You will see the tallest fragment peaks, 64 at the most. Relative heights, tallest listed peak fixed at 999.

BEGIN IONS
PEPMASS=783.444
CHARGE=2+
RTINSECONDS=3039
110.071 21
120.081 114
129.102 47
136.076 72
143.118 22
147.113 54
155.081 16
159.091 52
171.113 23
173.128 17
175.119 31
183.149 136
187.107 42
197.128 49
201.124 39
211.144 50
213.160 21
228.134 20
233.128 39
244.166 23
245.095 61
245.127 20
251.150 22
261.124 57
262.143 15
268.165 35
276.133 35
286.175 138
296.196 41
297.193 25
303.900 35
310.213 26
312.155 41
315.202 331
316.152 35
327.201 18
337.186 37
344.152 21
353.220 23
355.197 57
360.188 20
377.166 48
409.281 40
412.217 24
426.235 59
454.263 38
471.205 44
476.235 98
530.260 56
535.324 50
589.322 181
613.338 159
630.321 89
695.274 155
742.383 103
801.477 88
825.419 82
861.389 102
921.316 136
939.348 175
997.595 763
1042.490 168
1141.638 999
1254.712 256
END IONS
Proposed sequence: DVPIGSPVLVLVDDK
Certainty: 0.99
PTMs: none | Formula: C71H120N16O23 | Calculated mass: 1564.8712 Da | Intensity explained: 52% | Protein match: Acetyltransferase component of pyruvate dehydrogenase complex (PPAR00522_LOCUS18700, A0A7S0YMC2) | Residues whose order the peaks leave open: D1-P3, G5-S6, P7-V8, L9-V10
Fragment ions:
1141.638 y11
997.595 y9
1254.712 y12
589.322 y5
183.149 internal PI-28
476.235 y4
801.477 y7
355.197 internal PIGS
147.113 y1
211.144 internal PI
197.128 internal VP
377.166 y3
129.102 y1-18
187.107 a2
312.155 b3
409.281 internal PVLV
268.165 internal PIG
310.213 internal VPI
171.113 internal IG
143.118 internal IG-28
213.160 internal VL
262.143 y2

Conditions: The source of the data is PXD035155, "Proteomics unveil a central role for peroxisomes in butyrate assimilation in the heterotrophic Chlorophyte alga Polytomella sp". Species sampled: Polytomella sp. SAG 198.80. Digestion was done with trypsin. The instrument used was Q Exactive HF.